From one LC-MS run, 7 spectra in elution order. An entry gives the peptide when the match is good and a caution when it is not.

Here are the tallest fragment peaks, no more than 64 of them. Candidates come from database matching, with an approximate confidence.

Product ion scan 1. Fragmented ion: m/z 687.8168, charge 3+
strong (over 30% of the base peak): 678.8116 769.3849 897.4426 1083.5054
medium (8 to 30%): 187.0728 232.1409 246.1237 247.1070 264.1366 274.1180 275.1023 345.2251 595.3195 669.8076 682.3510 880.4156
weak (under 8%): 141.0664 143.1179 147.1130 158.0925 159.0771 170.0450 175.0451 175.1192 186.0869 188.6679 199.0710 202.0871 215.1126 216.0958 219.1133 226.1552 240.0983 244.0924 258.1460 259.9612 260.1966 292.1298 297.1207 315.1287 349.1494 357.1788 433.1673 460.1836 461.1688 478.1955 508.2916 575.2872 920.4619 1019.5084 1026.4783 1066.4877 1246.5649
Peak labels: none
Rank 1: none found
Some peaks fit a peptide that may have been co-isolated: QYGEQSSSYLGR/2 at m/z 687.82, with y1 175.1192, y2 232.1409, b2 292.1298, y3 345.2251, b3 349.1494, b4 478.1955, y4 508.2916, y5 595.3195, y6 682.3510, y7 769.3849, y8 897.4426, y9 1026.4783, y10 1083.5054, y11 1246.5649

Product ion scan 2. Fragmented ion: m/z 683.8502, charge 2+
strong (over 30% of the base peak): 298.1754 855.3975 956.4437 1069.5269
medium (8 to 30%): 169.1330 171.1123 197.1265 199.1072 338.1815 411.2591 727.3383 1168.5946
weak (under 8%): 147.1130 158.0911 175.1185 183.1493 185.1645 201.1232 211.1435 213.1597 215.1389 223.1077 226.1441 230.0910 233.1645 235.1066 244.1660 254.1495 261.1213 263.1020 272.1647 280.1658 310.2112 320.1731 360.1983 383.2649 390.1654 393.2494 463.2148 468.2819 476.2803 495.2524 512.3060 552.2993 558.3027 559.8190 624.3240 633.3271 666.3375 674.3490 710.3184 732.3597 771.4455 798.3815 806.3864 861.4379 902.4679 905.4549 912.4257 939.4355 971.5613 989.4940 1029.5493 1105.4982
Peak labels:
| m/z | ion |
|---|---|
| 147.1130 | y1 |
| 855.3975 | y8 |
| 956.4437 | y9 |
| 1069.5269 | y10 |
| 201.1232 | b2 |
| 298.1754 | b3 |
| 411.2591 | b4 |
| 512.3060 | b5 |
| 939.4355 | y9-NH3 |
| 280.1658 | b3-H2O |
| 393.2494 | b4-H2O |
| 383.2649 | a4 |
| 183.1493 | internal-PL-CO |
| 197.1265 | internal-LT-H2O |
| 211.1435 | internal-PL |
| 215.1389 | internal-LT |
| 235.1066 | internal-FS |
Rank 1: ISPLTFSAGNTMK
Reliability: 35%
Close rivals: none

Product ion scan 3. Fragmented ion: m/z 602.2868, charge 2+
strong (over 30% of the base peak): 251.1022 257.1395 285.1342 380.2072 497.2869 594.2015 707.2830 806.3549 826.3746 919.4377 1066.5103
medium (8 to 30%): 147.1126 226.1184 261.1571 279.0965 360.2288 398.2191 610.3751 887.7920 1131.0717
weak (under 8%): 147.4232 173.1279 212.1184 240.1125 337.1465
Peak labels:
| m/z | ion |
|---|---|
| 147.1126 | y1 |
| 919.4377 | y7 |
| 1066.5103 | y8 |
| 285.1342 | b2 |
| 257.1395 | a2 |
Rank 1: HFVMTFM(+15.99)FK
Reliability: 25%
Close rivals: HFVM(+15.99)TFMFK (confidence 15%)
Too few site-determining ions to place the modification firmly.

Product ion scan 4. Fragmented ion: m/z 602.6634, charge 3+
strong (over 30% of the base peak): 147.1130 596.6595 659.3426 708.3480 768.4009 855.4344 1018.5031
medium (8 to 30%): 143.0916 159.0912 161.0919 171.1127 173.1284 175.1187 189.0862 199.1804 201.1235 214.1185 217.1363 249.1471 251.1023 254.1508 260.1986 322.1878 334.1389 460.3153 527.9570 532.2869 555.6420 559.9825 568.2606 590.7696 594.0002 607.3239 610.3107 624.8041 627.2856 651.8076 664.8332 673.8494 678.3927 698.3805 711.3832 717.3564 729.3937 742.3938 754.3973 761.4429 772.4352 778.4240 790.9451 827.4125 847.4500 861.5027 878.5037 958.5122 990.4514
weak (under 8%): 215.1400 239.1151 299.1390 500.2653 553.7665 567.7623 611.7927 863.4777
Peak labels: none
Rank 1: not identified

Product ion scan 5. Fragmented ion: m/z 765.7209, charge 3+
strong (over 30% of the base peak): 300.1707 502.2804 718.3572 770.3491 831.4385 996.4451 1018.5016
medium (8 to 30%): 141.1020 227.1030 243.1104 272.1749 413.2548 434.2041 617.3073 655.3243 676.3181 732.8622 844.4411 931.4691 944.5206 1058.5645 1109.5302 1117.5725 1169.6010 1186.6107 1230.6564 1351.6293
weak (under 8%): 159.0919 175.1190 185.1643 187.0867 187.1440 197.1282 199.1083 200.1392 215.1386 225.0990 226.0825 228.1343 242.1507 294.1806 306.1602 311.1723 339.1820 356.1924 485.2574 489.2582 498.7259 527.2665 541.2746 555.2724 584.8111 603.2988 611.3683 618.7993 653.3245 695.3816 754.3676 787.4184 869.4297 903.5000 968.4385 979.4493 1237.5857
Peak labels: none
Rank 1: unknown

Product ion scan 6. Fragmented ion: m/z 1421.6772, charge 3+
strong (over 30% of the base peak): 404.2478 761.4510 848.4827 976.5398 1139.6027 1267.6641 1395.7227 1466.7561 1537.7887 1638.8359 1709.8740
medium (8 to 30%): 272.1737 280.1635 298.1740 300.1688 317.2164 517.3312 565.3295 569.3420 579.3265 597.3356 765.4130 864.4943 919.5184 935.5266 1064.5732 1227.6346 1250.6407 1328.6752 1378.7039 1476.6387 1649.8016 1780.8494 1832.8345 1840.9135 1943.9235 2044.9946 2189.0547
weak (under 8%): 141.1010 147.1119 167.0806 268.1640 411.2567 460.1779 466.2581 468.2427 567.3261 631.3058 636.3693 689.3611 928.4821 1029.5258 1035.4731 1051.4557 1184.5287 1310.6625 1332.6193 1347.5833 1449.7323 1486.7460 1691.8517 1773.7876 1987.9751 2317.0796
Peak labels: none
Rank 1: not identified

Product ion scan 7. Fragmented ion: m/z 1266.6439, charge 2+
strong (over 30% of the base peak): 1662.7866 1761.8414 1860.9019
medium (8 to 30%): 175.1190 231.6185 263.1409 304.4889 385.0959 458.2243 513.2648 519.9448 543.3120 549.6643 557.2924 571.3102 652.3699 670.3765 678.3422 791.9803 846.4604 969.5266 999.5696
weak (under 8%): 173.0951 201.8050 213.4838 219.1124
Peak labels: none
Rank 1: unassigned

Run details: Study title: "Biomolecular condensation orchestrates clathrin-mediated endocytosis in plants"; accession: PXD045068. Sample species: Arabidopsis thaliana. Sample details: strain: PSB-D; material: cell suspension culture. The digesting enzyme was trypsin. Source instrument: Q Exactive.